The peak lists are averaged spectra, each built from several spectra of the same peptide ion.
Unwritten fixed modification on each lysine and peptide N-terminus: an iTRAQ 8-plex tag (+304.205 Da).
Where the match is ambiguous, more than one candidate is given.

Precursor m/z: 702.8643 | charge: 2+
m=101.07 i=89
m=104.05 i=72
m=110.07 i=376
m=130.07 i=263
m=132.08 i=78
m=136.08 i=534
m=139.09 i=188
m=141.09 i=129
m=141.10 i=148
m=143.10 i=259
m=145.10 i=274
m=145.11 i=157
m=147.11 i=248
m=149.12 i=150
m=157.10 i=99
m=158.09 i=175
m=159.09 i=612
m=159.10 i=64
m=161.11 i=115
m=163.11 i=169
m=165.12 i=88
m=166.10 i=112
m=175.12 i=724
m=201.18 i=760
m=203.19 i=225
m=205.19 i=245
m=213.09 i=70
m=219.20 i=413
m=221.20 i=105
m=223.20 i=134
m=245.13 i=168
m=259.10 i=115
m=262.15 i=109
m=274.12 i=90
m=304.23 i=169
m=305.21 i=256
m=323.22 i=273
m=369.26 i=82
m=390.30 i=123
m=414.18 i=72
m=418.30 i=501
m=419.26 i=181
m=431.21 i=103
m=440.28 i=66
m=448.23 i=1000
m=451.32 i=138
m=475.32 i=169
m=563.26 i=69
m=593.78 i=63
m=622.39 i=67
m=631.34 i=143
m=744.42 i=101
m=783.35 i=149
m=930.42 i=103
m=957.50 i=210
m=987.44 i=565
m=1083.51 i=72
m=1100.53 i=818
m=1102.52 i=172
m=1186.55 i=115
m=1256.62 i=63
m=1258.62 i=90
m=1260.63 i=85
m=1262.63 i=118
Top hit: LGFGYDWSR (firm, 99%)
Modified residues: only the fixed ones | Calculated mass: 1403.7141 Da | Explained intensity: 41% | Backbone bonds with an ion: 7 of 8 | From protein: Leucine--tRNA ligase (leuS, P07813) | Species: Escherichia coli
Matched peaks:
175.12	y1 +R
262.15	y2 +S
448.23	y3 +W
563.26	y4 +D
783.35	y6 +GY
930.42	y7 +F
987.44	y8 +G
418.30	b1 +L
475.32	b2 +G
622.39	b3 +F
957.50	b6 +GYD
158.09	y1-NH3
245.13	y2-NH3
431.21	y3-NH3
390.30	a1
136.08	immonium Y
159.09	immonium W
305.21	intact tag

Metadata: The sample derives from Escherichia coli. Tandem mass spectra were obtained by HCD.